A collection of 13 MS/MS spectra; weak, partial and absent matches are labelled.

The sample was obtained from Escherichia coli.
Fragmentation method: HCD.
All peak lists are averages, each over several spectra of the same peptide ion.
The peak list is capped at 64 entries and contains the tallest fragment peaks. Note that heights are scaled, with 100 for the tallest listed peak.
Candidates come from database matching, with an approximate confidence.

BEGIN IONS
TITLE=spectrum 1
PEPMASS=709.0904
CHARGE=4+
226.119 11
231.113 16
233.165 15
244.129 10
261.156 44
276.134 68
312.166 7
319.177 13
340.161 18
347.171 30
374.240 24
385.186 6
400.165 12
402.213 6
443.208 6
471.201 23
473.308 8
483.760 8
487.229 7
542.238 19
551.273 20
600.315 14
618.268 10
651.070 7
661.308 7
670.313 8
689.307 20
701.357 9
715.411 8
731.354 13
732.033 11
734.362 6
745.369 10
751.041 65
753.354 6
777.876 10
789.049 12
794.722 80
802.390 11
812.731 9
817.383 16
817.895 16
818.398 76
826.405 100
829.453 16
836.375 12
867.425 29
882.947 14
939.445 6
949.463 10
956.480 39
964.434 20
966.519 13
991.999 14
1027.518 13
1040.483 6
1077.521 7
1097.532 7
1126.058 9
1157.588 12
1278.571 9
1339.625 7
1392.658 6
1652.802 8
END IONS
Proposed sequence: GAFAMGGM(cam)AAFIPSKDEEHNNQVLNK
Probability: 0.65
Alternative assignments: GAFAM(cam)GGMAAFIPSKDEEHNNQVLNK (prob. 0.30)
The peaks do not settle the modification site.
Marked peaks (best match):
* 244.129 = y2-NH3
* 261.156 = y2
* 276.134 = b3
* 319.177 = a4
* 347.171 = b4
* 374.240 = y3
* 473.308 = y4
* 483.760 = y8 2+
* 551.273 = y14 3+
* 661.308 = y11-H2O 2+
* 670.313 = y11 2+
* 715.411 = y6
* 734.362 = y12 2+
* 777.876 = y13 2+
* 817.895 = y14-NH3 2+
* 826.405 = y14 2+
* 829.453 = y7
* 882.947 = y15 2+
* 956.480 = y16 2+
* 966.519 = y8
* 991.999 = y17 2+
* 1027.518 = y18 2+
* 1339.625 = y11

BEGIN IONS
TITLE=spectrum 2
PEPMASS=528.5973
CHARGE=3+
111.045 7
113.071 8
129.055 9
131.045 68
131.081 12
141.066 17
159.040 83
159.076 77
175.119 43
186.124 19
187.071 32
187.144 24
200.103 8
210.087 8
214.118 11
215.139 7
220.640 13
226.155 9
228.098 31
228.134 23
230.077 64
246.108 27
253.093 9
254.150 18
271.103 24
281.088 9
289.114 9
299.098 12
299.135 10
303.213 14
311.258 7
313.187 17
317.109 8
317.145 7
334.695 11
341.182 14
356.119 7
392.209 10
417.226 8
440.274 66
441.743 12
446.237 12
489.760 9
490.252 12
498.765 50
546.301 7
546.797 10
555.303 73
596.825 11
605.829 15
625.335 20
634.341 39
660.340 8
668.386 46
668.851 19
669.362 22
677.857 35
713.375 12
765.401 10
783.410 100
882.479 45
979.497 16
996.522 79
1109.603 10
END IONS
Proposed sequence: (carb)-DASGTINVDIDHKR
Probability: 0.99
Modifications: carbamylation on the N-terminus
Formula: C64H106N22O25
Marked peaks:
* 131.045 = a1
* 131.081 = AS-CO internal
* 141.066 = AS-H2O internal
* 159.040 = b1
* 159.076 = AS internal
* 175.119 = y1
* 186.124 = NV-CO internal
* 187.144 = TI-CO internal
* 214.118 = NV internal
* 215.139 = TI internal
* 220.640 = y3 2+
* 228.098 = SGT-H2O internal
* 228.134 = IN internal
* 230.077 = b2
* 246.108 = SGT internal
* 253.093 = DH internal
* 289.114 = a3
* 299.098 = b3-H2O
* 303.213 = y2
* 317.109 = b3
* 317.145 = ASGT internal
* 334.695 = y5 2+
* 356.119 = b4-H2O
* 392.209 = y6 2+
* 440.274 = y3
* 441.743 = y7 2+
* 489.760 = y8-H2O 2+
* 490.252 = y8-NH3 2+
* 498.765 = y8 2+
* 546.301 = y9-H2O 2+
* 546.797 = y9-NH3 2+
* 555.303 = y4
* 596.825 = y10-H2O 2+
* 605.829 = y10 2+
* 625.335 = y11-H2O 2+
* 634.341 = y11 2+
* 668.386 = y5
* 668.851 = y12-H2O 2+
* 669.362 = y12-H2O 2+ isotope
* 677.857 = y12 2+
* 713.375 = y13 2+
* 765.401 = y6-H2O
* 783.410 = y6
* 882.479 = y7
* 979.497 = y8-NH3
* 996.522 = y8
* 1109.603 = y9

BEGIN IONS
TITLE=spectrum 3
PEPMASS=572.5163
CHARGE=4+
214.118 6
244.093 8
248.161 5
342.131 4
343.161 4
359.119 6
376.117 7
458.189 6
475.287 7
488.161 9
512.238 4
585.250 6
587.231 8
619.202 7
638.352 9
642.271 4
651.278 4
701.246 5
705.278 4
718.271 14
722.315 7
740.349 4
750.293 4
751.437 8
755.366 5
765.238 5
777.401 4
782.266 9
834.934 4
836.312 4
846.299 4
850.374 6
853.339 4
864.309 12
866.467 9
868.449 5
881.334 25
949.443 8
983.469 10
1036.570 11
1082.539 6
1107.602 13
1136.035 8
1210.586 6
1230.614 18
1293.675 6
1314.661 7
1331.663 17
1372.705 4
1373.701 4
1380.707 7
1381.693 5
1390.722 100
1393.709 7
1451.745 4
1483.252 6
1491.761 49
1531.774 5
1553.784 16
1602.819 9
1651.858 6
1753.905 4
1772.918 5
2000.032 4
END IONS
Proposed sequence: VNEDEMYP(ox)GEAGIDIYNLTK
Probability: 0.80
Alternative assignments: VNEDEM(ox)YPGEAGIDIYNLTK (prob. 0.20)
The peaks do not settle the modification site.
Marked peaks (best match):
* 214.118 = b2
* 248.161 = y2
* 343.161 = b3
* 359.119 = NED internal
* 376.117 = DEM internal
* 458.189 = b4
* 475.287 = y4
* 488.161 = NEDE internal
* 587.231 = b5
* 638.352 = y5
* 701.246 = b6-NH3
* 718.271 = b6
* 751.437 = y6
* 853.339 = a7
* 864.309 = b7-NH3
* 866.467 = y7
* 881.334 = b7
* 1036.570 = y9
* 1107.602 = y10
* 1293.675 = y12

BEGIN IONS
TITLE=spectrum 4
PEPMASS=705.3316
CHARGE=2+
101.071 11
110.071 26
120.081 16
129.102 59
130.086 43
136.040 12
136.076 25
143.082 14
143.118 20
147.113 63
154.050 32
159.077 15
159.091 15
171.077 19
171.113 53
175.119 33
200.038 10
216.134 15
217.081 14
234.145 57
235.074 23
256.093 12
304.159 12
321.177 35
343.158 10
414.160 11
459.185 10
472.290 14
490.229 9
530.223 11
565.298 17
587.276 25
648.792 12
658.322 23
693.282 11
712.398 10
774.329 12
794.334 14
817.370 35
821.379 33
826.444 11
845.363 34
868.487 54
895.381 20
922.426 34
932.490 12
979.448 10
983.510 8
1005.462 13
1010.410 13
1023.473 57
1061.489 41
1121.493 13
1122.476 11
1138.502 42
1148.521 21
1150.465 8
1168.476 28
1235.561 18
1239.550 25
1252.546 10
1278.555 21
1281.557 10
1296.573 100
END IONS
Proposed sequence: IGTDTTYAPFSSK with a sodium ion in place of a proton (+21.982 Da); the site is not settled
Probability: 0.99
Marked peaks:
* 120.081 = Imm-F
* 129.102 = y1-H2O
* 130.086 = y1-NH3
* 136.076 = Imm-Y
* 143.118 = a2
* 147.113 = y1
* 159.077 = GT internal
* 171.113 = b2
* 216.134 = y2-H2O
* 234.145 = y2
* 321.177 = y3
* 565.298 = y5
* 648.792 = y12 2+
* 774.329 = b7
* 817.370 = a8
* 845.363 = b8
* 1138.502 = y10
* 1239.550 = y11
* 1278.555 = y12-H2O
* 1296.573 = y12

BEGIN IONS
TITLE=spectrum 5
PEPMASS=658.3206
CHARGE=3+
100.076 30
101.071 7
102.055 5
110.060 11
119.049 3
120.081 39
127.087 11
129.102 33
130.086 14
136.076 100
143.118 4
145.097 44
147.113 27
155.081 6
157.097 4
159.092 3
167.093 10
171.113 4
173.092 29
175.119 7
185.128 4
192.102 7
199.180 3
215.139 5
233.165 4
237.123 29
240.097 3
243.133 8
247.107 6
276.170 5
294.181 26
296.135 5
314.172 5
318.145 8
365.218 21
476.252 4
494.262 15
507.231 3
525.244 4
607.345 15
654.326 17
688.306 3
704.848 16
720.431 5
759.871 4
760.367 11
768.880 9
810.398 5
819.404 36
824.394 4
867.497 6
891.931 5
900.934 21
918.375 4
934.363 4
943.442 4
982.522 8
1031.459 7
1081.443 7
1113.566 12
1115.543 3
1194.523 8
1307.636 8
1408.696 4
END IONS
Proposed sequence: ATYTQTH(cam)MDFIIEAFK
Probability: 0.90
Alternative assignments: ATYTQTHM(cam)DFIIEAFK (prob. 0.05)
The peaks do not settle the modification site.
Modifications: carbamidomethylation on H7
Formula: C90H133N21O27S
Marked peaks (best match):
* 101.071 = Imm-Q
* 102.055 = Imm-E
* 120.081 = Imm-F
* 129.102 = y1-H2O
* 130.086 = y1-NH3
* 136.076 = Imm-Y
* 145.097 = a2
* 147.113 = y1
* 155.081 = b2-H2O
* 173.092 = b2
* 215.139 = IE-CO internal
* 243.133 = IE internal
* 276.170 = y2-H2O
* 294.181 = y2
* 296.135 = TH(cam) internal
* 314.172 = IEA internal
* 318.145 = b3-H2O
* 365.218 = y3
* 476.252 = y4-H2O
* 494.262 = y4
* 507.231 = MDFI internal
* 525.244 = TQTH(cam) internal
* 607.345 = y5
* 654.326 = y10 2+
* 704.848 = y11 2+
* 720.431 = y6
* 759.871 = y12-H2O 2+
* 760.367 = y12-NH3 2+
* 768.880 = y12 2+
* 810.398 = y13-H2O 2+
* 819.404 = y13 2+
* 867.497 = y7
* 891.931 = y14-H2O 2+
* 900.934 = y14 2+
* 982.522 = y8
* 1113.566 = y9
* 1307.636 = y10
* 1408.696 = y11

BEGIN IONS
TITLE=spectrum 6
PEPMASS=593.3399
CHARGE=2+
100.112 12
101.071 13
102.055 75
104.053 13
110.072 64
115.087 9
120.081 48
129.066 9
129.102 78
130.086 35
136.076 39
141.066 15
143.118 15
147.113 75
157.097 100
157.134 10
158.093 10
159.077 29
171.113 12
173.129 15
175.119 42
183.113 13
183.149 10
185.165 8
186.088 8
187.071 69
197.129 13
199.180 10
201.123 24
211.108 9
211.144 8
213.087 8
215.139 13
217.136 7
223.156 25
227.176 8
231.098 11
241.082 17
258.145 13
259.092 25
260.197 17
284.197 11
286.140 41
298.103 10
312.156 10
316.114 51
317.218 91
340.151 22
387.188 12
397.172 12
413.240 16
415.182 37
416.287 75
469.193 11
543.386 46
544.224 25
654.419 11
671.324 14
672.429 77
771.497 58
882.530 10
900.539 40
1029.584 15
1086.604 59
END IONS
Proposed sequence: VGEEVEI(me)VGIK
Probability: 0.99
Modifications: methylation on I7
Formula: C53H92N12O18
Marked peaks:
* 102.055 = Imm-E
* 129.102 = a2
* 130.086 = y1-NH3
* 143.118 = GI-CO internal
* 147.113 = y1
* 157.097 = b2
* 159.077 = GE-CO internal
* 171.113 = GI internal
* 187.071 = GE internal
* 199.180 = I(me)V-CO internal
* 227.176 = I(me)V internal
* 231.098 = EE-CO internal
* 241.082 = EE-H2O internal
* 258.145 = a3
* 259.092 = EE internal
* 260.197 = y2
* 284.197 = I(me)VG internal
* 286.140 = b3
* 298.103 = GEE-H2O internal
* 316.114 = GEE internal
* 317.218 = y3
* 387.188 = a4
* 397.172 = b4-H2O
* 413.240 = EI(me)VG internal
* 415.182 = b4
* 416.287 = y4
* 543.386 = y5
* 654.419 = y6-H2O
* 672.429 = y6
* 771.497 = y7
* 882.530 = y8-H2O
* 900.539 = y8
* 1029.584 = y9
* 1086.604 = y10

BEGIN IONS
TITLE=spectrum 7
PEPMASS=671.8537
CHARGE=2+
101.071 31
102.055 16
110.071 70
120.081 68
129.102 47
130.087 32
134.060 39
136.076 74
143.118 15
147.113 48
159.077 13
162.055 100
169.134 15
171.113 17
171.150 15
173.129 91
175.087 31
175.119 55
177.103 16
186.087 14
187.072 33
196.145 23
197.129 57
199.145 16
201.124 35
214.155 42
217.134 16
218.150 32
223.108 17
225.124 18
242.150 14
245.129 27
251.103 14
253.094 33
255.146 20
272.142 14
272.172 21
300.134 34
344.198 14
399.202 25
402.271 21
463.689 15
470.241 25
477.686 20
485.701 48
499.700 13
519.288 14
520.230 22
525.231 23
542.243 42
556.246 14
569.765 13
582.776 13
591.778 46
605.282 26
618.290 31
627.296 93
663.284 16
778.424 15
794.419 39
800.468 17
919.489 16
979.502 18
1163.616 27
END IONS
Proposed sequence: QLGEDPWV(ox)AIAK
Probability: 0.90
Modifications: oxidation on V8
Formula: C61H95N15O19
Marked peaks:
* 101.071 = a1
* 102.055 = Imm-E
* 129.102 = y1-H2O
* 130.087 = y1-NH3
* 147.113 = y1
* 201.124 = y2-NH3
* 214.155 = a2
* 218.150 = y2
* 225.124 = b2-NH3
* 242.150 = b2
* 402.271 = y4
* 525.231 = b5-H2O
* 800.468 = y7

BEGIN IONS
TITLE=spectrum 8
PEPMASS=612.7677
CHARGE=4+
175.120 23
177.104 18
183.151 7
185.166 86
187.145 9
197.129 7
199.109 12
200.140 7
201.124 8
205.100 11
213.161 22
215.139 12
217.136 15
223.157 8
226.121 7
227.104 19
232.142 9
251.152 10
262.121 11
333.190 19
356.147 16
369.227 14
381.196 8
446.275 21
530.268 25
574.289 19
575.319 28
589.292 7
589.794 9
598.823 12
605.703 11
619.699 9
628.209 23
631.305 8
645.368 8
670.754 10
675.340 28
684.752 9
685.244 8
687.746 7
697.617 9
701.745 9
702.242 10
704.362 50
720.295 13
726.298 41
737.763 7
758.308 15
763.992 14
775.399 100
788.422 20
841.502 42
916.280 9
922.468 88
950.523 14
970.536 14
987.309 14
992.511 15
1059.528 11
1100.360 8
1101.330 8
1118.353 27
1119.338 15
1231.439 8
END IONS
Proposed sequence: VLSC(cam)GNGGSHCDAMHFAEELTGR
Probability: 0.99
Modifications: carbamidomethylation on C4
Formula: C99H154N32O35S3
Marked peaks:
* 175.120 = y1
* 185.166 = a2
* 187.145 = LT-CO internal
* 197.129 = LT-H2O internal
* 201.124 = LS internal
* 213.161 = b2
* 215.139 = LT internal
* 232.142 = y2
* 333.190 = y3
* 446.275 = y4
* 530.268 = y9 2+
* 575.319 = y5
* 704.362 = y6
* 775.399 = y7
* 922.468 = y8
* 1059.528 = y9

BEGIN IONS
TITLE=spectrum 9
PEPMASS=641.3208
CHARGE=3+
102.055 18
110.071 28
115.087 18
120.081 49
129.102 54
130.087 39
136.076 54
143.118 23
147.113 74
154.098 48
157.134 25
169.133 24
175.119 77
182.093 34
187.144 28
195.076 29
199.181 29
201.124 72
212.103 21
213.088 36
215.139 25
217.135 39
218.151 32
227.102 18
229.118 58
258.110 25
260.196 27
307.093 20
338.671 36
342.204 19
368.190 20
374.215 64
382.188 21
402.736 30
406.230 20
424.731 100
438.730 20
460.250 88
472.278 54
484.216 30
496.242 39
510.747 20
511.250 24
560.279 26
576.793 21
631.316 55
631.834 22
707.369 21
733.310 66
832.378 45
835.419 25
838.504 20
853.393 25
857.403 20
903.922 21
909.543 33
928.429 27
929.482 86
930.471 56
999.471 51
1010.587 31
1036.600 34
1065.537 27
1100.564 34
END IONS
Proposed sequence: NPEAIADVIAAGAETASTAK plus a sodium ion in place of a proton (+21.982 Da), site not determined
Probability: 0.90
Marked peaks:
* 102.055 = Imm-E
* 129.102 = y1-H2O
* 130.087 = y1-NH3
* 147.113 = y1
* 195.076 = b2-NH3
* 201.124 = y2-NH3
* 212.103 = b2
* 218.151 = y2
* 258.110 = GAE internal
* 406.230 = y4
* 460.250 = y5-NH3
* 707.369 = y7
* 733.310 = b7
* 832.378 = b8
* 835.419 = y9
* 928.429 = b9-NH3
* 999.471 = b10-NH3

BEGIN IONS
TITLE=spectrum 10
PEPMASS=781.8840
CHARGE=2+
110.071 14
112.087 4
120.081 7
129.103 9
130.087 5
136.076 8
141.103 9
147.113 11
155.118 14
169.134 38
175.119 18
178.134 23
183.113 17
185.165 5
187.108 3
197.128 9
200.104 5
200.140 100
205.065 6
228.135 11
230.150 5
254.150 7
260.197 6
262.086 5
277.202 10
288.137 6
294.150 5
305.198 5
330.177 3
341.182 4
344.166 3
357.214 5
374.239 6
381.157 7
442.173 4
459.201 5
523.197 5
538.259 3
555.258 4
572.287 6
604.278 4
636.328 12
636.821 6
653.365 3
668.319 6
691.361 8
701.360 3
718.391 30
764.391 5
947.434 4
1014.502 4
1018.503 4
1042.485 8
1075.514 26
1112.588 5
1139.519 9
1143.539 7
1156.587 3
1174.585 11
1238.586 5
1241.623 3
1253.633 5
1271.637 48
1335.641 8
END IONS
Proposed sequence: NIPVGSTVHNVEM(ox)K plus a sodium ion in place of a proton (+21.982 Da), site not determined
Probability: 0.60
Marked peaks:
* 110.071 = Imm-H
* 200.140 = a2
* 228.135 = b2
* 254.150 = PVG internal
* 341.182 = PVGS internal
* 636.328 = y12-CH4SO 2+
* 636.821 = y12-CH4SO 2+ isotope
* 668.319 = y12 2+
* 1018.503 = y9-CH4SO
* 1075.514 = y10-CH4SO
* 1139.519 = y10
* 1174.585 = y11-CH4SO
* 1238.586 = y11
* 1271.637 = y12-CH4SO
* 1335.641 = y12

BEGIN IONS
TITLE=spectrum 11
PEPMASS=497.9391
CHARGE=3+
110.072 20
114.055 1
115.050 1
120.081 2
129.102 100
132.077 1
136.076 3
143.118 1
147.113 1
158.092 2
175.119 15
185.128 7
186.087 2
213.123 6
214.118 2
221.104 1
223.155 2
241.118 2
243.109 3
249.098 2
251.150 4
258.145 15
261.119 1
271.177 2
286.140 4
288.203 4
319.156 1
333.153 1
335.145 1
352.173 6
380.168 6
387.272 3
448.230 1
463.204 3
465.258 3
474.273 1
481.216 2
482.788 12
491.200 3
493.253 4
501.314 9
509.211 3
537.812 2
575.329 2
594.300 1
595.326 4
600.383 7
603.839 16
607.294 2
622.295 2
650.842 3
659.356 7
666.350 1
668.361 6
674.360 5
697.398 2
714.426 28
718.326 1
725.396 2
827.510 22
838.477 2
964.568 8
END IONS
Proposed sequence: (carb)-IEGGQHLNVNVLR
Probability: 0.99
Modifications: carbamylation on the N-terminus
Formula: C63H106N22O20
Marked peaks:
* 110.072 = Imm-H
* 115.050 = GG internal
* 129.102 = a1
* 158.092 = y1-NH3
* 175.119 = y1
* 186.087 = GQ internal
* 214.118 = NV internal
* 223.155 = HL-CO internal
* 243.109 = GGQ internal
* 251.150 = HL internal
* 258.145 = a2
* 271.177 = y2-NH3
* 286.140 = b2
* 288.203 = y2
* 333.153 = b6 2+
* 380.168 = GGQH internal
* 387.272 = y3
* 474.273 = y8-NH3 2+
* 482.788 = y8 2+
* 493.253 = QHLN internal
* 501.314 = y4
* 575.329 = y10 2+
* 594.300 = b11-NH3 2+
* 595.326 = y11-NH3 2+
* 600.383 = y5
* 603.839 = y11 2+
* 650.842 = b12-NH3 2+
* 659.356 = b12 2+
* 668.361 = y12 2+
* 697.398 = y6-NH3
* 714.426 = y6
* 827.510 = y7
* 964.568 = y8

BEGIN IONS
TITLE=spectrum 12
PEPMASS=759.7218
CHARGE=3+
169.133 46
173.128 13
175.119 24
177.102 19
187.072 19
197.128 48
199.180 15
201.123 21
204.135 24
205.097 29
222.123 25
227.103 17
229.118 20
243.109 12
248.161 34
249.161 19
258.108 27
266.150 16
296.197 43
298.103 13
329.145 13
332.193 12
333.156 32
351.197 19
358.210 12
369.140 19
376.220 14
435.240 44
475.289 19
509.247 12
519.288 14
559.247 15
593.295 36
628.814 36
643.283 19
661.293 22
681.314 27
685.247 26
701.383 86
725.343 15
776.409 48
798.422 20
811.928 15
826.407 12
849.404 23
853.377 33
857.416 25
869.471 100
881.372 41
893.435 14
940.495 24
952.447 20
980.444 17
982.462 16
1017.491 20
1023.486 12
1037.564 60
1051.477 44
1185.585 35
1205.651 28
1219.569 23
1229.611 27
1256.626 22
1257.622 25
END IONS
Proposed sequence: F(no2)GQGEAAPVVAPAPAPAPEVQTK
Probability: 0.90
Modifications: nitration on F1
Formula: C101H157N27O33
Marked peaks:
* 243.109 = GQG internal
* 248.161 = y2
* 258.108 = GEA internal
* 266.150 = PAP internal
* 296.197 = PVV internal
* 329.145 = GEAA internal
* 351.197 = y6 2+
* 358.210 = y3-H2O
* 376.220 = y3
* 435.240 = y8 2+
* 475.289 = y4
* 519.288 = y10 2+
* 701.383 = y6
* 869.471 = y8
* 1037.564 = y10
* 1205.651 = y12

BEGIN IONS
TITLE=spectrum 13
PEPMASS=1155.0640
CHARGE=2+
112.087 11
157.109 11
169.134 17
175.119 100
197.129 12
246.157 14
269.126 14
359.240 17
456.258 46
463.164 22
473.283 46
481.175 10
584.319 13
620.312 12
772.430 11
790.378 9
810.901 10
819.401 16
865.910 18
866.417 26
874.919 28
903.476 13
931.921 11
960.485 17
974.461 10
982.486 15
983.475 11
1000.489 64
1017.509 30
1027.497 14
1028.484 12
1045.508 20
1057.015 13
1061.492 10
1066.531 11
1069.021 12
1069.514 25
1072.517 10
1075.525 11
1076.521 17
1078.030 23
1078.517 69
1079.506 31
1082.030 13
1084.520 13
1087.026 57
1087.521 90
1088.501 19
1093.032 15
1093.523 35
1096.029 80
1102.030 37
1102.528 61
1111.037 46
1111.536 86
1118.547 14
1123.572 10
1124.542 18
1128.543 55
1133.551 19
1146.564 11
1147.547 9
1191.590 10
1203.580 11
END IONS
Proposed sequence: NTPVSELITLGENMGLENLAR with a potassium ion in place of a proton (+37.956 Da); the site is not settled
Probability: 0.90
Marked peaks:
* 112.087 = Imm-R-NH3
* 157.109 = y1-H2O
* 175.119 = y1
* 246.157 = y2
* 359.240 = y3
* 456.258 = y4-NH3
* 473.283 = y4
* 584.319 = y5-H2O
* 772.430 = y7
* 903.476 = y8
* 1000.489 = y9-NH3
* 1017.509 = y9
* 1128.543 = y10-H2O
* 1146.564 = y10
* 1203.580 = y11